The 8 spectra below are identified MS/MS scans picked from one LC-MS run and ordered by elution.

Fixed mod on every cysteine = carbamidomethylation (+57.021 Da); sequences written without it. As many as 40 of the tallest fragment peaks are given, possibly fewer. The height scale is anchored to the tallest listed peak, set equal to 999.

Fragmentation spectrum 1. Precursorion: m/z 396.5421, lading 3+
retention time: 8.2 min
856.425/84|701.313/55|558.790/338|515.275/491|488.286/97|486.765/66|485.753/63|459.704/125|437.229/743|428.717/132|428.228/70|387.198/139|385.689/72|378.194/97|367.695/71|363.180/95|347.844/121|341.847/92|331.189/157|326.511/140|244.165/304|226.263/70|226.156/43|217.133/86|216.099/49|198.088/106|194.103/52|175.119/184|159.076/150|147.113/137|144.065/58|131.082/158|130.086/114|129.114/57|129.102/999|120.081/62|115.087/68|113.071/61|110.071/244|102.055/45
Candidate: ASGVPDRVSGSR
Conf.: 99%
Ion assignments: y1 = 175.12, y6 2+ = 331.19, y8 2+ = 437.23, y9 2+ = 486.77, y10 2+ = 515.28, y11 2+ = 558.79, b2 = 159.08, b3 = 216.10, y8-NH3 = 856.43, y8-H2O 2+ = 428.23, y8-NH3 2+ = 428.72, b3-H2O = 198.09, a2 = 131.08, immonium R = 129.11

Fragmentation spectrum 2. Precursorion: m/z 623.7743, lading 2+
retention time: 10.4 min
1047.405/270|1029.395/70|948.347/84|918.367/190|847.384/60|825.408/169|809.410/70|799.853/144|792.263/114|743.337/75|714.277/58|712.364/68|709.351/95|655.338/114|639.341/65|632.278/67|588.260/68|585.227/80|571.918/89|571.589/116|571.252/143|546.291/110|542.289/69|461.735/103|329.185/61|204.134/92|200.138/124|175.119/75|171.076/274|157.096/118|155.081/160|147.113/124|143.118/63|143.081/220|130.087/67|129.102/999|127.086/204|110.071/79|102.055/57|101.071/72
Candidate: AKEGFECYDK
Conf.: 99%
Ion assignments: y1 = 147.11, y4 = 585.23, y5 = 714.28, y7 = 918.37, y8 = 1047.41, y9 2+ = 588.26, b2 = 200.14, b3 = 329.19, y1-H2O = 129.10, y1-NH3 = 130.09, y8-H2O = 1029.40, immonium E = 102.06

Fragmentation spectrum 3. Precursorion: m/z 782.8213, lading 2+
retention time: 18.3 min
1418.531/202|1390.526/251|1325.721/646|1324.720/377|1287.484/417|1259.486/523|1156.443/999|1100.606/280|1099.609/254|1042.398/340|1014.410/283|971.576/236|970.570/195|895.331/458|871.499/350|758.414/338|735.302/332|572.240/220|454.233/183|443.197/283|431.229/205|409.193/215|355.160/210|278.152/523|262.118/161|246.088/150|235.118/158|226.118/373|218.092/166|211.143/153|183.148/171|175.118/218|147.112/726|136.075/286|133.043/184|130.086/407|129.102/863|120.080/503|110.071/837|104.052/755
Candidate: GRNDEYCFNMMK
Conf.: 99%
Ion assignments: y1 = 147.11, y2 = 278.15, y3 = 409.19, b4 = 443.20, b5 = 572.24, b6 = 735.30, b7 = 895.33, b8 = 1042.40, b9 = 1156.44, b10 = 1287.48, b11 = 1418.53, y1-H2O = 129.10, y1-NH3 = 130.09, a8 = 1014.41, a10 = 1259.49, a11 = 1390.53, internal NM = 246.09, internal FN = 262.12, immonium M = 104.05, immonium F = 120.08, immonium C(cam) = 133.04, immonium Y = 136.08

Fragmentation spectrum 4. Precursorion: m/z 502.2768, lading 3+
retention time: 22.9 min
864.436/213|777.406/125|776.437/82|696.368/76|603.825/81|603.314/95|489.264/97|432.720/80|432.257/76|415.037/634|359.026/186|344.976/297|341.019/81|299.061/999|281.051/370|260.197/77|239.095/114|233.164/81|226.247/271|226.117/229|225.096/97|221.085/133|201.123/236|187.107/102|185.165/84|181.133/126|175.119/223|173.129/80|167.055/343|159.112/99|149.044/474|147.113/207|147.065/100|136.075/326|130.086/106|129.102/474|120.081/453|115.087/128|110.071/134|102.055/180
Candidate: LSVLDLSCNKLSR
Conf.: 90%
Ion assignments: y1 = 175.12, y6 = 777.41, y7 = 864.44, y7 2+ = 432.72, y8 2+ = 489.26, y10 2+ = 603.31, y12 2+ = 696.37, b2 = 201.12, a2 = 173.13

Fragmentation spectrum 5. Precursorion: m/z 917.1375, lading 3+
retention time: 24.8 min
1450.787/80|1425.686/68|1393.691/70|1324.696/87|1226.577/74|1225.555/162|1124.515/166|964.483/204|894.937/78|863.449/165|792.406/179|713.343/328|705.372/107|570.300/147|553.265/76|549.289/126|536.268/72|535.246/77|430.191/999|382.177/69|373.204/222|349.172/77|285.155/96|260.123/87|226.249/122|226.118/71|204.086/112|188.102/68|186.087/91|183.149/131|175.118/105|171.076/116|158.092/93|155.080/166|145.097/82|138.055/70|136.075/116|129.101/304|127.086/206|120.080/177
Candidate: ESGPSLVKPSQTLSLTCTASGVSLSDK
Conf.: 90%
Ion assignments: y3 = 349.17, y5 = 549.29, y7 = 705.37, y8 = 792.41, y9 = 863.45, y10 = 964.48, y11 = 1124.52, y12 = 1225.56, y14 = 1425.69, y14 2+ = 713.34, b13 = 1324.70, y1-H2O = 129.10, b6-H2O = 553.27, internal TAS = 260.12

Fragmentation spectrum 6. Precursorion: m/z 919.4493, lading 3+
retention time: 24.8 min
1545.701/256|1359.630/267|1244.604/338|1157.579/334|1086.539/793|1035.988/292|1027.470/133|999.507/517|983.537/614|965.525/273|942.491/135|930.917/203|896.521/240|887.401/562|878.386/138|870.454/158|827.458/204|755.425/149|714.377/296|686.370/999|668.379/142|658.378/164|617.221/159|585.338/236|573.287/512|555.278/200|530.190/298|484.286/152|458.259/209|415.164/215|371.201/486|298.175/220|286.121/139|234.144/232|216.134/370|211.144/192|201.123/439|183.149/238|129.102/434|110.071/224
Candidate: DISKEIPLSPMGEDSASGDIETLHSK
Conf.: 99%
Ion assignments: y2 = 234.14, y3 = 371.20, y4 = 484.29, y5 = 585.34, y6 = 714.38, y7 = 827.46, y8 = 942.49, y9 = 999.51, y10 = 1086.54, y11 = 1157.58, y12 = 1244.60, y13 = 1359.63, y15 = 1545.70, y17 2+ = 887.40, y18 2+ = 930.92, y20 2+ = 1035.99, b5 = 573.29, b6 = 686.37, b9 = 983.54, y1-H2O = 129.10, y2-H2O = 216.13, y17-H2O 2+ = 878.39, y20-NH3 2+ = 1027.47, b5-H2O = 555.28, b9-H2O = 965.53, a2 = 201.12, a6 = 658.38, internal IP-CO = 183.15, internal IP = 211.14, internal PMG = 286.12, internal PLS = 298.18, internal PMGE = 415.16, internal ISKE = 458.26, internal PMGED = 530.19, internal PMGEDS = 617.22, immonium H = 110.07

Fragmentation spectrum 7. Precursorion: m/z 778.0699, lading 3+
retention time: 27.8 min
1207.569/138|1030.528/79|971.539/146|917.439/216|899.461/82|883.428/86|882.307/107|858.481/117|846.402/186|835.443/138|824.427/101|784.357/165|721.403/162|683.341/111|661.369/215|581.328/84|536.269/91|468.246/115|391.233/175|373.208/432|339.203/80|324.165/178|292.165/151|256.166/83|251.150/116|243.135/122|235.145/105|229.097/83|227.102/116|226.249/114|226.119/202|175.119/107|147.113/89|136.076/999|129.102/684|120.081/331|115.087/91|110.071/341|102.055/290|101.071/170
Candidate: SVHLFIDSLLNEENPSKAYR
Conf.: 90%
Ion assignments: y1 = 175.12, y6 = 721.40, y7 = 835.44, y10 = 1207.57, b3 = 324.17, b8 = 899.46, immonium E = 102.06, immonium H = 110.07, immonium F = 120.08, immonium Y = 136.08

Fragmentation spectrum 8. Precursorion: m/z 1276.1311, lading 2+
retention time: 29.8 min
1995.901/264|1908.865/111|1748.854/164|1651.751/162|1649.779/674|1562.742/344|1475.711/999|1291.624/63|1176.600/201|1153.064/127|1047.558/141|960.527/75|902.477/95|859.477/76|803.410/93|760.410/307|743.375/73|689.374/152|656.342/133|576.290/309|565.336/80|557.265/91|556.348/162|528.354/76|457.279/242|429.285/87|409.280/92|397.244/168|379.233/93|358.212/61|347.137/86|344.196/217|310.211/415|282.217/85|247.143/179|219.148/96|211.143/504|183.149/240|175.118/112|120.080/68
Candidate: VFPLVSCVSSPSDESTVALGCLAR
Conf.: 99%
Ion assignments: y1 = 175.12, y5 = 576.29, y6 = 689.37, y7 = 760.41, y8 = 859.48, y9 = 960.53, y10 = 1047.56, y11 = 1176.60, y12 = 1291.62, y14 = 1475.71, y15 = 1562.74, y16 = 1649.78, y17 = 1748.85, y18 = 1908.87, y19 = 1995.90, y22 2+ = 1153.06, b2 = 247.14, b3 = 344.20, b4 = 457.28, b5 = 556.35, b7 = 803.41, b8 = 902.48, a2 = 219.15, a4 = 429.29, a5 = 528.35, internal PL-CO = 183.15, internal PL = 211.14, internal PLV = 310.21, internal VSC = 347.14, internal FPL = 358.21, internal PLVS = 397.24, internal PLVSCV = 656.34, immonium F = 120.08

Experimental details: Enzymatic digestion was performed using trypsin. Source instrument: Orbitrap Exploris 480.